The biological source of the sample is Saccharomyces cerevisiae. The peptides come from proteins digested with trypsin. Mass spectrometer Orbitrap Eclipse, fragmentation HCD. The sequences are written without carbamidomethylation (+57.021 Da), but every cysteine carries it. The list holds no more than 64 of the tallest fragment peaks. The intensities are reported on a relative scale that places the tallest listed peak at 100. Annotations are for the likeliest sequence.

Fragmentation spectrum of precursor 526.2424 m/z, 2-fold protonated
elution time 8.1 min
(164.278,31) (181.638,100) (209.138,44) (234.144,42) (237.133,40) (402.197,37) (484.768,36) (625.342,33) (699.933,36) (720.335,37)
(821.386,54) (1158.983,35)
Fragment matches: 234.14: y2; 720.34: y6; 821.39: y7; 402.20: y7-H2O++
Match: ETTDEEISK
Confidence: 90%
Mods: none | Monoisotopic mass: 1050.4717 Da | Cleavages seen: 3 of 8 | Taxon: Saccharomyces cerevisiae | Neutral mass: 1050.470 Da